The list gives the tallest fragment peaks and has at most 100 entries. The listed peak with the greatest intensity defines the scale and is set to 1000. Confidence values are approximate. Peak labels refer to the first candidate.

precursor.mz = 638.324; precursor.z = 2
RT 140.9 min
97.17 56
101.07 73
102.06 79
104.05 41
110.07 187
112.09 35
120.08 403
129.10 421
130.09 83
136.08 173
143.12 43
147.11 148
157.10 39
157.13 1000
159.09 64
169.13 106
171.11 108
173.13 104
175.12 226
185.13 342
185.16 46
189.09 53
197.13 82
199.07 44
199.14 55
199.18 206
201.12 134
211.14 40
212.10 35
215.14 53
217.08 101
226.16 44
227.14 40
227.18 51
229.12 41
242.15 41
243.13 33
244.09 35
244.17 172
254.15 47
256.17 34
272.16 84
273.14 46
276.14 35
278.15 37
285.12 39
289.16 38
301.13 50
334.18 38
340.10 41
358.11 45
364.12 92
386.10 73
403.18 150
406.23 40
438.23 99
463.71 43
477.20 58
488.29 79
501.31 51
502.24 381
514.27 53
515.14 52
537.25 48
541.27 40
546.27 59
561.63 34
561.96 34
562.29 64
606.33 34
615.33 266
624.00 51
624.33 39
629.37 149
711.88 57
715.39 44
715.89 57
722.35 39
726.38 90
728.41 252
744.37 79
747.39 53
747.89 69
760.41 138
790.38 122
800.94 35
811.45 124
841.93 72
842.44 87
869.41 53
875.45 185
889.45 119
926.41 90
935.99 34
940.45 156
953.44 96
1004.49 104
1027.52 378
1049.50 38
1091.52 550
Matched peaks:
| m/z | ion |
|---|---|
| 175.12 | y1 +R |
| 403.18 | y2 +C[Nethylmaleimide] |
| 502.24 | y3 +V |
| 615.33 | y4 +I |
| 728.41 | y5 +L |
| 875.45 | y6 +M[Oxidation] |
| 438.23 | y6^2+ |
| 1004.49 | y7 +E |
| 1091.52 | y8 +S |
| 546.27 | y8^2+ |
| 185.13 | b2 +AI |
| 272.16 | b3 +S |
| 811.45 | y6-CH4SO |
| 406.23 | y6-CH4SO^2+ |
| 1027.52 | y8-CH4SO |
| 514.27 | y8-CH4SO^2+ |
| 254.15 | b3-H2O |
| 157.13 | a2 |
| 244.17 | a3 |
| 606.33 | parent-CH4SO^2+ |
| 364.12 | internal-SEM[Oxidation] |
| 477.20 | internal-ISEM[Oxidation] |
| 102.06 | E immonium |
| 104.05 | M immonium |
| 112.09 | R-NH3 immonium |
Likeliest peptide: AISEM[Oxidation]LIVC[Nethylmaleimide]R (99%)
Modified residues: oxidation on M5 and N-ethylmaleimide on C9
Calculated mass: 1274.6363 Da
Bonds covered: 8 of 9
Neutral mass: 1274.633 Da

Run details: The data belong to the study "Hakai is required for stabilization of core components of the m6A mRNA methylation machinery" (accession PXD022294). The sample analysed here came from Drosophila melanogaster. Sample details: strain: S2R+; material: cells; genotype: control knockdown (lacZ dsRNA). Digested with trypsin. Acquisition: HCD on Q Exactive Plus.